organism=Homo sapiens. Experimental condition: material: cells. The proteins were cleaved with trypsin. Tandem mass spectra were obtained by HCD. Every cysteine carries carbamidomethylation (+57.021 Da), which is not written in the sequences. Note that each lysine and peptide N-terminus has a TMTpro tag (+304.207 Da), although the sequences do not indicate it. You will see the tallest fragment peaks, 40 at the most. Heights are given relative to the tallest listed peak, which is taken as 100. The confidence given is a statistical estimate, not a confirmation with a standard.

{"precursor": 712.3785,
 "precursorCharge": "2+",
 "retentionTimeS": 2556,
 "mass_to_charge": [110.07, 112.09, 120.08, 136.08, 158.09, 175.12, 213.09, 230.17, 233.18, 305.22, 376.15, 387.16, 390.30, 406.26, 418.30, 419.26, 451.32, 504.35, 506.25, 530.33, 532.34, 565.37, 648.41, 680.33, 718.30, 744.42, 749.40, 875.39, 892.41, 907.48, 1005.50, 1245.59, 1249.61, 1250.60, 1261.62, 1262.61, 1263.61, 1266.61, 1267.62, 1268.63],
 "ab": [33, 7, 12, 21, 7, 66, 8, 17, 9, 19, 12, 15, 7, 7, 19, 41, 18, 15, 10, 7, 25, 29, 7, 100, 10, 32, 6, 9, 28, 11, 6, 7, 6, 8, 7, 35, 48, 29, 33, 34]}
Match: NIPDYLNDR
Certainty: secure, 99%
Close rivals: nothing close
PTMs: only the fixed ones | Theoretical neutral mass: 1422.7428 Da | Precursor mass error: -0.2 ppm | Share of listed intensity explained: 53% | Protein match: Germinal-center associated nuclear protein (MCM3AP, O60318) | Location: 441-449 | Taxon: Homo sapiens | Neutral mass: 1422.742 Da
Fragment ions:
112.09,Imm-R-NH3
136.08,Imm-Y
158.09,y1-NH3
175.12,y1
213.09,int(PD)
305.22,tag ion
376.15,int(PDY)
387.16,y3-NH3
419.26,b1
504.35,a2
532.34,b2
680.33,y5
718.30,int(PDYLND)
744.42,b4
875.39,y7-NH3
892.41,y7
907.48,b5
1005.50,y8